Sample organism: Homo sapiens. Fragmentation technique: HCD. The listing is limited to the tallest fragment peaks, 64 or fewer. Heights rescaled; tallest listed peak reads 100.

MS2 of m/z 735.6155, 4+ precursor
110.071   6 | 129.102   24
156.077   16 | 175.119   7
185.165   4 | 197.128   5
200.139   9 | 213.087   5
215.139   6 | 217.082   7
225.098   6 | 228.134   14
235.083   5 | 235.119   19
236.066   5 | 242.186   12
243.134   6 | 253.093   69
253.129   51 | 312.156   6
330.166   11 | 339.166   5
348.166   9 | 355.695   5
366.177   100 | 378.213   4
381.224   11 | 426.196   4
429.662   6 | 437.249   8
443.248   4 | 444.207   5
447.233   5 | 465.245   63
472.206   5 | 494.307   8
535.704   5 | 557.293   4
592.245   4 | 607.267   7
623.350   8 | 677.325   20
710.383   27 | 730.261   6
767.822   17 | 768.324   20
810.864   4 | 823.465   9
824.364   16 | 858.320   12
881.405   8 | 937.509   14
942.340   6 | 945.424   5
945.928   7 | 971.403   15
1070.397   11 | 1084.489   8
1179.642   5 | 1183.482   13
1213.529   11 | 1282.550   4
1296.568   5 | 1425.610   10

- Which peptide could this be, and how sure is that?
  - DHLVPDPGC(cam)HYDQLIEINLSELKPH | very strong, 99%

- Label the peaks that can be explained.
  156.077 y1 | 253.129 y2 | 381.224 y3 | 494.307 y4 | 623.350 y5 | 710.383 y6 | 355.695 y6^2+ | 823.465 y7 | 937.509 y8 | 1179.642 y10 | 253.093 b2 | 366.177 b3 | 465.245 b4 | 677.325 b6 | 339.166 b6^2+ | 767.822 b13^2+ | 824.364 b14^2+ | 945.424 b16^2+ | 235.119 y2-18 | 235.083 b2-18 | 348.166 b3-18 | 447.233 b4-18 | 225.098 a2 | 437.249 a4 | 197.128 int VP | 200.139 int IN-28 | 213.087 int PD | 215.139 int IE-28 | 217.082 int SE | 228.134 int IN | 242.186 int LK | 243.134 int IE | 312.156 int VPD | 330.166 int LSE | 443.248 int LSEL | 444.207 int NLSE | 730.261 int PGC(cam)HYD | 110.071 imm(H) | 768.324 b13^2+ isotope | 945.928 b16^2+ isotope